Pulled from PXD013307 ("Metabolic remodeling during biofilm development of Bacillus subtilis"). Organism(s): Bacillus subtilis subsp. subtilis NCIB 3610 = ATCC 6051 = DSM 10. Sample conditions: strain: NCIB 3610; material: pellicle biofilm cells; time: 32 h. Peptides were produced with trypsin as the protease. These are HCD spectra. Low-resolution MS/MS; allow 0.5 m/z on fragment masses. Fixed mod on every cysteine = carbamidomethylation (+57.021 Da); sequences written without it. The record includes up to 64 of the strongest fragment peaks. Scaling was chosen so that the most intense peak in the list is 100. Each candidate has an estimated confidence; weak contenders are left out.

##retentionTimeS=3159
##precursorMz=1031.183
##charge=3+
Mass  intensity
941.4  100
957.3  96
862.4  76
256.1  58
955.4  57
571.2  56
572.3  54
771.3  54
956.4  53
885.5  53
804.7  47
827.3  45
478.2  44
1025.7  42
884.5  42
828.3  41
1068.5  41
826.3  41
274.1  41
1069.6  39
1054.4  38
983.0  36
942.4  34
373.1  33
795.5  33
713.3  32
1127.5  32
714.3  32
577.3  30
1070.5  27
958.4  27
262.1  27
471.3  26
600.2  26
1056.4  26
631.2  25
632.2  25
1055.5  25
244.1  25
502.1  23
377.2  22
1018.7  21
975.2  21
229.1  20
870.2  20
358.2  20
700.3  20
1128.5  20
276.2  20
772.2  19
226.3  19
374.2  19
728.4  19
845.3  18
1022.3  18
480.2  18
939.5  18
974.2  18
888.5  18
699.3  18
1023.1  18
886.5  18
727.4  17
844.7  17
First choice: GREQEIIDIFDKYDLEAVSVGHVTDDK, 0.99
Monoisotopic mass: 3090.5146 Da | Matched intensity: 48% | Cleavages seen: 17 of 26 | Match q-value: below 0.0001 | Organism: Bacillus subtilis | Measured neutral mass: 3090.527 Da
Marked peaks:
262.1  y2
478.2  y4
577.3  y5
771.3  y7
870.2  y8
957.3  y9
1056.4  y10
1127.5  y11
888.5  y16++
631.2  y17+++
600.2  b5
713.3  b6
826.3  b7
941.4  b8
471.3  b8++
1054.4  b9
804.7  b13++
862.4  b14++
983.0  b16++
1018.7  b17++
1068.5  b18++
244.1  y2-H2O
772.2  y7 isotope
942.4  b8 isotope
958.4  y9 isotope
1055.5  b9 isotope
1128.5  y11 isotope